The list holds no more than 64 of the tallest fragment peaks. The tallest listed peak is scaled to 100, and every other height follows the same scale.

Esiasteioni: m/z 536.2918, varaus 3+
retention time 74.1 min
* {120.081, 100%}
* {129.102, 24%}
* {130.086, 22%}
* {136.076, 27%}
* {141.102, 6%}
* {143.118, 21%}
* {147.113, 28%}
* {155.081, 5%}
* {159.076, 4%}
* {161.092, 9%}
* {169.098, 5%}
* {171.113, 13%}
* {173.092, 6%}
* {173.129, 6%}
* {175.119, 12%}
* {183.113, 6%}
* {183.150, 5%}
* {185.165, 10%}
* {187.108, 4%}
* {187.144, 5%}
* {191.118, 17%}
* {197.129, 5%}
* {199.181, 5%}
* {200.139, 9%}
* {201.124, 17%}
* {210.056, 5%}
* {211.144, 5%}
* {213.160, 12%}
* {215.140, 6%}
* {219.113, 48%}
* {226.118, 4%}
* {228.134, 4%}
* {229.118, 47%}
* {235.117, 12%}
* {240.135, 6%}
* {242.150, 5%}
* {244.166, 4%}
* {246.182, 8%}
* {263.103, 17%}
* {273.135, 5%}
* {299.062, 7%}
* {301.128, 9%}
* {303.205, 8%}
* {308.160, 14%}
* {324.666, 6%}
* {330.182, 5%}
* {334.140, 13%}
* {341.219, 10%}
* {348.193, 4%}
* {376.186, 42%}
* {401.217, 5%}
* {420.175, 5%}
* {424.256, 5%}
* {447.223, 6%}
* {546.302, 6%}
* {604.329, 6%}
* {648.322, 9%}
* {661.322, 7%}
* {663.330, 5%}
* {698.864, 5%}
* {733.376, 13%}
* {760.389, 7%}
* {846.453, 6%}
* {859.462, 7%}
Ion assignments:
y1-H2O	129.102
y1-NH3	130.086
imm(Y)	136.076
y1	147.113
a2	183.150
b2	211.144
y2	246.182
y3	303.205
b5 2+	324.666
y6	604.329
b5	648.322
y12 2+	698.864
y7	733.376
y8	846.453
Likeliest peptide: IPHYHLIEATEGVK
Match probability: 99%
Mods: none
Precursor error: +1.3 ppm
Intensity explained: 22%
Bond coverage: 8 of 13
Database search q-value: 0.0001
From protein: Omega-3 fatty acid desaturase fat-1 (fat-1, Q9NEQ0)
Location: 333-346
Neutral mass: 1605.854 Da
Order taken from the database: I1-P2, H3-H5, A9-E11

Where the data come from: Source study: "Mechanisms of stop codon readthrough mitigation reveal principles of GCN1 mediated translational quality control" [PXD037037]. Species in the dataset: Caenorhabditis elegans and Homo sapiens. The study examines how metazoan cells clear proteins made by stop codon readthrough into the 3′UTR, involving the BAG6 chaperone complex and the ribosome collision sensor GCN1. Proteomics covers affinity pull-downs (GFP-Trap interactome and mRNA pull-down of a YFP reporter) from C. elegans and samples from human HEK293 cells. Proteins were digested with trypsin. Spectra from Q Exactive HF, fragmentation method HCD.